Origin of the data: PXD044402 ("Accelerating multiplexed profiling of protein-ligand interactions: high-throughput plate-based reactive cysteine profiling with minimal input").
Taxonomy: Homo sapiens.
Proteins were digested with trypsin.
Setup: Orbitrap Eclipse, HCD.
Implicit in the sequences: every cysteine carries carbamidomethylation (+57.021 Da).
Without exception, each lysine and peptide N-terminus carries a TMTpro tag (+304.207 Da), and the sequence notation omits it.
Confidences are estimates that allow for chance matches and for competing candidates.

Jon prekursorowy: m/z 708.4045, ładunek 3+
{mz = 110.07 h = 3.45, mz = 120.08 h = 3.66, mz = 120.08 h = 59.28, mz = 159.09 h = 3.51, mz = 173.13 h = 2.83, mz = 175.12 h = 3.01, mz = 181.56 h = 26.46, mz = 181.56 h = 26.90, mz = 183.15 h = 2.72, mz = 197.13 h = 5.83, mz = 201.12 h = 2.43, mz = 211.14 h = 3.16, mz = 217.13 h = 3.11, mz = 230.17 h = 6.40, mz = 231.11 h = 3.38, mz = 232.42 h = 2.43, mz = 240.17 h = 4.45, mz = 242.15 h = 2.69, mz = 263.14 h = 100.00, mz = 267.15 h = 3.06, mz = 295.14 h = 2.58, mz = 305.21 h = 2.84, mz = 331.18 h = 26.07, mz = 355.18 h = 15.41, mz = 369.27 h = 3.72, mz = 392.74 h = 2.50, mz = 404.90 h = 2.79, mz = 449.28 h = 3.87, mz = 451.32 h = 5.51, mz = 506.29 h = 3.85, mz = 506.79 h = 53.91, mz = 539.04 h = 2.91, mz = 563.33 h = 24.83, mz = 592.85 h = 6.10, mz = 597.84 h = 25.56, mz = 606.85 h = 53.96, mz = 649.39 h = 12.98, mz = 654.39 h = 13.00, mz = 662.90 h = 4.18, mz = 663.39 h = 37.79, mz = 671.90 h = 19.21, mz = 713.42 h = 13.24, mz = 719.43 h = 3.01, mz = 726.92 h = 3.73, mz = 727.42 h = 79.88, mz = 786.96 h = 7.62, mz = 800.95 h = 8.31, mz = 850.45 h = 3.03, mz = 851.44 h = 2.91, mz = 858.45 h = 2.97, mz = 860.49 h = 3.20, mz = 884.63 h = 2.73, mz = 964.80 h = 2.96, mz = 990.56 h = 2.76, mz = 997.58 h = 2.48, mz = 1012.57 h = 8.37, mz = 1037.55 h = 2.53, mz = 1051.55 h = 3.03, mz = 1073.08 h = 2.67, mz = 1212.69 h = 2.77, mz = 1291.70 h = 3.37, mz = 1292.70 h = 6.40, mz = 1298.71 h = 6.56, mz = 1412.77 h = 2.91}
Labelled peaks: 120.08 is immonium F | 173.13 is internal IS-CO | 183.15 is internal LP-CO | 201.12 is internal IS | 211.14 is internal LP | 242.15 is internal LQ | 263.14 is y2 | 267.15 is internal FF-CO | 295.14 is internal FF | 305.21 is intact tag | 369.27 is b1(2+) | 449.28 is b2(2+) | 506.79 is b3(2+) | 563.33 is b4(2+) | 597.84 is b5-H2O(2+) | 606.85 is b5(2+) | 654.39 is b6-H2O(2+) | 663.39 is b6(2+) | 727.42 is b7(2+) | 800.95 is b8(2+) | 1012.57 is b3 | 1212.69 is b5
Candidate sequences:
#1 KCDISLQFFLPF - 0.99
Mods: only the fixed ones; Monoisotopic mass: 2122.1782 Da; Cleavages seen: 9 of 11; Taxon: Homo sapiens; Measured neutral mass: 2122.192 Da; Residues the ladder does not order: F9-L10, P11-F12